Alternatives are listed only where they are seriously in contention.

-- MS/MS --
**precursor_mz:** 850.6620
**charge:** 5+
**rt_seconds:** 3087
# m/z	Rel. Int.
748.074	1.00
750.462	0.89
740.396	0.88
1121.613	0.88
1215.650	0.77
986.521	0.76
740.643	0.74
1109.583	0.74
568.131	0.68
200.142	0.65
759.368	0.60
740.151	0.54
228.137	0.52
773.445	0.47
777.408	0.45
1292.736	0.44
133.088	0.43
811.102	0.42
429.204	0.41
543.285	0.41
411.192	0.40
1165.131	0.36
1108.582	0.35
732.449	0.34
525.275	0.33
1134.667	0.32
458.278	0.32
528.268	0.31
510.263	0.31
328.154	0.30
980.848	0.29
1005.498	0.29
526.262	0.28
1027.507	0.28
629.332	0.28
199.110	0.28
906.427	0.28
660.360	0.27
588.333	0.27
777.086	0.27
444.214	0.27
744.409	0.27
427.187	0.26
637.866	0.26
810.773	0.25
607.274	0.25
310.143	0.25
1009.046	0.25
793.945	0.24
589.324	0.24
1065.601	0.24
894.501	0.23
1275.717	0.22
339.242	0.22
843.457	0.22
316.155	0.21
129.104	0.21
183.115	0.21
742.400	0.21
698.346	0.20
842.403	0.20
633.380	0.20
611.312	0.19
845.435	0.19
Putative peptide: QVSEVPLKNPTVPTETVTSPQTESIVHVANGHVLAMPSVR
Confidence in the match: 0.90
Modifications: none
Formula: C185H306N52O60S
Calculated monoisotopic mass: 4248.2213 Da
Error: +12.3 ppm
Cleavages seen: 14 of 39
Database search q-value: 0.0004
Source protein: Dihydrolipoamide acetyltransferase component of pyruvate dehydrogenase complex (C122C_2000, A0A9Q3SX78)
Position in protein: 97-136
Species: Leuconostoc gasicomitatum
Explained peaks: int(PT) 199.110, a2 200.142, b2 228.137, int(PTE-18) 310.143, int(VSE) 316.155, int(PTE) 328.154, int(PLK) 339.242, b4-17 427.187, int(PTET) 429.204, b4 444.214, y4 458.278, b5-18 525.275, b5-17 526.262, b5 543.285, b11-18^2+ 588.333, y5 589.324, b12-18^2+ 637.866, y6 660.360, y14^2+ 744.409, y21^3+ 748.074, y7 773.445, y22^3+ 777.086, y15^2+ 793.945, y23^3+ 810.773, y23^3+ isotope 811.102, y28^3+ 986.521, y19^2+ 1009.046, b21-17^2+ 1108.582, y21^2+ 1121.613, y22^2+ 1165.131, y23^2+ 1215.650, b12-17 1275.717, b12 1292.736

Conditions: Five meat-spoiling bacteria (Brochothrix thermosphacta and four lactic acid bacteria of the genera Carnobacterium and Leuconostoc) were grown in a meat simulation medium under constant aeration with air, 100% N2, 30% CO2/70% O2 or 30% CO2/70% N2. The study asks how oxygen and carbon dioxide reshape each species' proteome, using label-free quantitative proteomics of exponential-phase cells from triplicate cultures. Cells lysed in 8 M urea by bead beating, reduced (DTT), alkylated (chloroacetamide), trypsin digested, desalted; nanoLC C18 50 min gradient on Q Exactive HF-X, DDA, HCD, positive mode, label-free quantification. Protease for the digest: trypsin. Setup: Q Exactive HF-X, HCD.